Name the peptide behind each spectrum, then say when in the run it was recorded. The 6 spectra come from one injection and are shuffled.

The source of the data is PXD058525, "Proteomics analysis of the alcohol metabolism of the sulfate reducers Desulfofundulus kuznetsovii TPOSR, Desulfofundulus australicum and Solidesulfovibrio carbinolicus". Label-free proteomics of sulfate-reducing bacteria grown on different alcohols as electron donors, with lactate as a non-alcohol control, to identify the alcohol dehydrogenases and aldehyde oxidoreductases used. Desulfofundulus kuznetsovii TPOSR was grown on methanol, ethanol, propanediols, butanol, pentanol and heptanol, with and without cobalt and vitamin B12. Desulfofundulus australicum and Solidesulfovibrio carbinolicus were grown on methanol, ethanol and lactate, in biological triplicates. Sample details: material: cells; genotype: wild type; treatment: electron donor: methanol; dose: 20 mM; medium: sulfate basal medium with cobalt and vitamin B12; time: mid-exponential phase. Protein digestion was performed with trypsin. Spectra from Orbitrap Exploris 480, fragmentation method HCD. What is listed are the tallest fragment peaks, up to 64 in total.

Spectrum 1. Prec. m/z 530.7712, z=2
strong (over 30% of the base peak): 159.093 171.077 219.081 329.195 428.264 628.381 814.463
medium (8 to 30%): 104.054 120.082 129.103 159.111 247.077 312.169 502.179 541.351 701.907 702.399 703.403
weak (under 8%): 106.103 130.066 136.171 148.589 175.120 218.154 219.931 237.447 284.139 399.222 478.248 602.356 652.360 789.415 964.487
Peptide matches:
1) DMWSLVGPR (99%)
Matched peaks:
Imm-M 104.05
Imm-W 159.09
y1 175.12
a2 219.08
b2 247.08
y3-NH3 312.17
y3 329.20
y7-NH3^2 399.22
y4 428.26
b4-H2O 502.18
y5 541.35
y6 628.38
y7 814.46
RT: 36.4 min

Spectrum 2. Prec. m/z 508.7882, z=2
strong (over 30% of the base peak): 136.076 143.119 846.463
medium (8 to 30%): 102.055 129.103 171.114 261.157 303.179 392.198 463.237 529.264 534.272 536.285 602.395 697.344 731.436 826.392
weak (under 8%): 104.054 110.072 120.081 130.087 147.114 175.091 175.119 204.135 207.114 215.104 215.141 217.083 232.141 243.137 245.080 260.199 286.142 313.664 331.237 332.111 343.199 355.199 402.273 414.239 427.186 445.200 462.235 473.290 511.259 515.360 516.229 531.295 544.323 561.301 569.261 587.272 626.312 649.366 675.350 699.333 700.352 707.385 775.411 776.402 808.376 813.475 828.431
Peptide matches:
1) AVDESLAALK (99%)
Matched peaks:
Imm-E 102.06
y1-H2O 129.10
y1-NH3 130.09
a2 143.12
y1 147.11
b2 171.11
internal VD 215.10
internal ES 217.08
internal DE 245.08
y2 260.20
b3 286.14
y3 331.24
internal DES 332.11
internal SLAA 343.20
y4 402.27
y5 515.36
y6 602.40
y7 731.44
y8 846.46
Probably co-isolated: DGKIDPAEYAAMGGK (3+, m/z 508.25): y2 204.14, y3 261.16, y4 392.20, b4 414.24, y5 463.24, b5 529.26, y6 534.27, y7 697.34
RT: 23.2 min

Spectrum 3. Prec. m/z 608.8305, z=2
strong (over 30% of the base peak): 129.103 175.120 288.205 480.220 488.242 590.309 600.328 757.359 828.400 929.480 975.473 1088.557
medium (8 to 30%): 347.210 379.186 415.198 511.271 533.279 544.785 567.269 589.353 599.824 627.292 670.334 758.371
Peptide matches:
1) KLFASHADTAR (99%)
Matched peaks:
y1 175.12
y3 347.21
y7^2 379.19
y9^2 488.24
y5 533.28
y10^2 544.79
precursor-H2O^2 599.82
y6 670.33
y7 757.36
y8 828.40
y9 975.47
y10 1088.56
RT: 10.4 min

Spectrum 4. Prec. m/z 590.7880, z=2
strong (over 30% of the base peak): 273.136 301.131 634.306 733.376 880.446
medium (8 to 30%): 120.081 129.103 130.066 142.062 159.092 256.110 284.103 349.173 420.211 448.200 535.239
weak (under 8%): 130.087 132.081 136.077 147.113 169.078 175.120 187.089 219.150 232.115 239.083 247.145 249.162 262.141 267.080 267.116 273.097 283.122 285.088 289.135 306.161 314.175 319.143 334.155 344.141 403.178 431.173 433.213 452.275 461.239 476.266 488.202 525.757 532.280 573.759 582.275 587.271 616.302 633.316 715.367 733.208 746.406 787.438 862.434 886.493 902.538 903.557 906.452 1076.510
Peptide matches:
1) NWFVVDASDK (99%)
Matched peaks:
Imm-F 120.08
y1-H2O 129.10
y1-NH3 130.09
y1 147.11
Imm-W 159.09
internal FV-CO 219.15
internal FV 247.15
y2 262.14
a2 273.14
b2-H2O 283.12
b2-NH3 284.10
b2 301.13
internal WF-CO 306.16
internal VVD 314.18
internal WF 334.16
y3 349.17
y4 420.21
b3-NH3 431.17
b3 448.20
internal FVVD 461.24
y5 535.24
precursor-NH3^2 582.28
y6-H2O 616.30
y6 634.31
y7-H2O 715.37
y7 733.38
y8-H2O 862.43
y8 880.45
RT: 31.6 min

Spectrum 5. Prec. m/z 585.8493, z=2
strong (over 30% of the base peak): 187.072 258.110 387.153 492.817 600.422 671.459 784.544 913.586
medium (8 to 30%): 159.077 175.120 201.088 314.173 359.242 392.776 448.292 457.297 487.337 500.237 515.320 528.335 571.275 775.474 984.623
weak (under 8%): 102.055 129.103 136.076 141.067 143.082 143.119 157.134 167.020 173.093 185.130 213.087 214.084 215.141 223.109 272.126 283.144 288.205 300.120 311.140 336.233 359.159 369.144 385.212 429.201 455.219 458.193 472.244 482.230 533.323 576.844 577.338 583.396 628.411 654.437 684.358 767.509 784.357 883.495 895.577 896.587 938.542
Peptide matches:
1) DAAELALKAIR (99%)
Matched peaks:
Imm-E 102.06
internal AA 143.08
internal LA-CO 157.13
a2 159.08
internal AE-CO 173.09
y1 175.12
internal LA 185.13
b2 187.07
internal AE 201.09
b3 258.11
internal AAE 272.13
y2 288.21
internal AEL 314.17
y6^2 336.23
a4 359.16
y3 359.24
b4-H2O 369.14
internal AAEL 385.21
b4 387.15
y7^2 392.78
y8-H2O^2 448.29
y8^2 457.30
a5 472.24
b5-H2O 482.23
y4 487.34
y9^2 492.82
b5 500.24
y10^2 528.34
b6 571.28
precursor-H2O^2 576.84
precursor-NH3^2 577.34
y5-NH3 583.40
y5 600.42
y6-NH3 654.44
y6 671.46
b7 684.36
y7 784.54
b9 883.50
y8-H2O 895.58
y8-H2O+i 896.59
y8 913.59
y9 984.62
RT: 27.6 min

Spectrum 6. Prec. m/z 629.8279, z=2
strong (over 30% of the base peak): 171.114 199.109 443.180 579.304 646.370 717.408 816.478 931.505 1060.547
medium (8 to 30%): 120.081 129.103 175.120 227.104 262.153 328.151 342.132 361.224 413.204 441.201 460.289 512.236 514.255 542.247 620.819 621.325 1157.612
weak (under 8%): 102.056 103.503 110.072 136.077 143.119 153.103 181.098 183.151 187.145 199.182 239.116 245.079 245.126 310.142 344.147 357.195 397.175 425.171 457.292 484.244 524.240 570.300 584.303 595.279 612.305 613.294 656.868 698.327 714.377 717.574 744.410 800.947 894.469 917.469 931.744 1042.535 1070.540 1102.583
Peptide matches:
1) TPEDVAWVVSR (99%)
Matched peaks:
Imm-E 102.06
a2 171.11
y1 175.12
b2-H2O 181.10
b2 199.11
internal PE 227.10
internal ED 245.08
y2-NH3 245.13
y2 262.15
b3-H2O 310.14
b3 328.15
internal PED 342.13
internal EDV 344.15
internal VAW 357.20
y3 361.22
b4-H2O 425.17
internal PEDV 441.20
b4 443.18
y4 460.29
internal PEDVA 512.24
a5 514.26
b5-H2O 524.24
b5 542.25
y10-H2O^2 570.30
y10^2 579.30
b6-H2O 595.28
precursor-H2O^2 620.82
precursor-H2O^2+i 621.33
y5 646.37
y6 717.41
y7 816.48
y8 931.51
y9-H2O 1042.54
y9 1060.55
y10 1157.61
RT: 29.2 min